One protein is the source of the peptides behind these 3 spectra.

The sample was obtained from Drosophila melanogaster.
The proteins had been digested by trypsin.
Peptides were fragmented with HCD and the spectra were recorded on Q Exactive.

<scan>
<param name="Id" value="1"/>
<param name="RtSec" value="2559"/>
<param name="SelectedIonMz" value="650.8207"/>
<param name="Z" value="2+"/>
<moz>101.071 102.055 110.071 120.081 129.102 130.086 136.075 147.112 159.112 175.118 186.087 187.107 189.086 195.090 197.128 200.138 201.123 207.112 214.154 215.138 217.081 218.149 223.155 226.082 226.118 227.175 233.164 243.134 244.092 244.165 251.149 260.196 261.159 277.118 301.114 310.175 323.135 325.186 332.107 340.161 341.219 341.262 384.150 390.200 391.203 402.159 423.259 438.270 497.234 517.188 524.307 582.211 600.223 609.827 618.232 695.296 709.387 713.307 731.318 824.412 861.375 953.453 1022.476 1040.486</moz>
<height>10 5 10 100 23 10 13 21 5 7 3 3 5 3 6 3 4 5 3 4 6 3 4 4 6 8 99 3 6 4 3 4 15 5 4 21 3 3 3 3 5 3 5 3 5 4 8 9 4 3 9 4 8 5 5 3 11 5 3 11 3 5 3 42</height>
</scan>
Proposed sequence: FISEDGQTIYK
Confidence in the match: probable
Marked peaks:
| m/z | ion |
|---|---|
| 101.071 | imm(Q) |
| 102.055 | imm(E) |
| 120.081 | imm(F) |
| 129.102 | y1-H2O |
| 130.086 | y1-NH3 |
| 136.075 | imm(Y) |
| 147.112 | y1 |
| 186.087 | internal GQ |
| 189.086 | internal SE-CO |
| 197.128 | internal TI-H2O |
| 201.123 | internal IS |
| 215.138 | internal TI |
| 217.081 | internal SE |
| 233.164 | a2 |
| 261.159 | b2 |
| 301.114 | internal DGQ |
| 310.175 | y2 |
| 332.107 | internal SED |
| 402.159 | internal DGQT |
| 423.259 | y3 |
| 524.307 | y4 |
| 709.387 | y6 |
| 824.412 | y7 |
| 953.453 | y8 |
| 1022.476 | y9-H2O |
| 1040.486 | y9 |

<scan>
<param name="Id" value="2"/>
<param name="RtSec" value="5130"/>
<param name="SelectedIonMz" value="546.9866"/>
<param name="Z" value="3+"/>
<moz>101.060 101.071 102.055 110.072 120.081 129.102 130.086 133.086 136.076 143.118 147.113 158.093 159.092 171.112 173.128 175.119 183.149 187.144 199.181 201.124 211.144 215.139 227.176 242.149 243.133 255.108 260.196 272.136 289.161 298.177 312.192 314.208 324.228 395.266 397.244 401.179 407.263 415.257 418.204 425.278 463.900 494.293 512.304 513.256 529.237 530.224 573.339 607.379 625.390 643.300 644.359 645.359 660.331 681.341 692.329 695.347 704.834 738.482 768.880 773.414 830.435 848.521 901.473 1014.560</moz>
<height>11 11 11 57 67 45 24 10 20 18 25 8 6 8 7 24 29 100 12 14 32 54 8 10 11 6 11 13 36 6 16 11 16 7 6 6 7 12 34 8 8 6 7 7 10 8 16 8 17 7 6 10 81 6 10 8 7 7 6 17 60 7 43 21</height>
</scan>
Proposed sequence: TLVTPLLAGLLEENR
Confidence in the match: confident
Marked peaks:
| m/z | ion |
|---|---|
| 102.055 | imm(E) |
| 143.118 | internal GL-CO |
| 158.093 | y1-NH3 |
| 171.112 | internal GL |
| 173.128 | internal VT-CO |
| 175.119 | y1 |
| 183.149 | internal PL-CO |
| 187.144 | a2 |
| 199.181 | internal LL-CO |
| 201.124 | internal VT |
| 211.144 | internal PL |
| 215.139 | b2 |
| 227.176 | internal LL |
| 242.149 | internal LAG |
| 243.133 | internal LE |
| 272.136 | y2-NH3 |
| 289.161 | y2 |
| 298.177 | internal VTP |
| 312.192 | internal TPL |
| 314.208 | b3 |
| 324.228 | internal PLL |
| 395.266 | internal PLLA |
| 397.244 | b4-H2O |
| 401.179 | y3-NH3 |
| 415.257 | b4 |
| 418.204 | y3 |
| 425.278 | internal TPLL |
| 494.293 | b5-H2O |
| 512.304 | b5 |
| 529.237 | y4-H2O |
| 530.224 | y4-NH3 |
| 607.379 | b6-H2O |
| 625.390 | b6 |
| 643.300 | y5-NH3 |
| 660.331 | y5 |
| 738.482 | b7 |
| 773.414 | y6 |
| 830.435 | y7 |
| 848.521 | b9-H2O |
| 901.473 | y8 |
| 1014.560 | y9 |

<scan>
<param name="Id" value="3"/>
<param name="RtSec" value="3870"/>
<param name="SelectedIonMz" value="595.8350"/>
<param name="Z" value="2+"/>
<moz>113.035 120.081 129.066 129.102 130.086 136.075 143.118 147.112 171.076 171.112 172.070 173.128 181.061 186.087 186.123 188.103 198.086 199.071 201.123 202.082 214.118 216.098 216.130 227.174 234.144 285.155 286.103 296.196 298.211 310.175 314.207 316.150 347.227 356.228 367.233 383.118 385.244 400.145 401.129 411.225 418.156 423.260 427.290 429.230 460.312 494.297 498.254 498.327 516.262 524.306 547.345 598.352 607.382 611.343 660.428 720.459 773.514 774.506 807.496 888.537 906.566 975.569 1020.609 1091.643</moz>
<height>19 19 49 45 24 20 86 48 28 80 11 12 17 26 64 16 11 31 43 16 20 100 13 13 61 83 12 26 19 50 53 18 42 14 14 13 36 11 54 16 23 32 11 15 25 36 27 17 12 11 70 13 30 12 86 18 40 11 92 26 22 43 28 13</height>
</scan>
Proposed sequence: TNSDIISLLSK
Confidence in the match: confident
Marked peaks:
| m/z | ion |
|---|---|
| 129.102 | y1-H2O |
| 130.086 | y1-NH3 |
| 147.112 | y1 |
| 188.103 | a2 |
| 198.086 | b2-H2O |
| 199.071 | b2-NH3 |
| 216.098 | b2 |
| 234.144 | y2 |
| 286.103 | b3-NH3 |
| 296.196 | internal IIS-H2O |
| 314.207 | internal IIS |
| 316.150 | internal SDI |
| 347.227 | y3 |
| 400.145 | b4-H2O |
| 401.129 | b4-NH3 |
| 418.156 | b4 |
| 427.290 | internal IISL |
| 429.230 | internal SDII |
| 460.312 | y4 |
| 547.345 | y5 |
| 660.428 | y6 |
| 773.514 | y7 |
| 888.537 | y8 |
| 975.569 | y9 |

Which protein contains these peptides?
SD10041p (IKKepsilon, Q86PE7).

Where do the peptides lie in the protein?
FISEDGQTIYK (147-157), TLVTPLLAGLLEENR (277-291), TNSDIISLLSK (699-709).

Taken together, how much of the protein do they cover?
Coverage: 37 of 720 residues, 5%.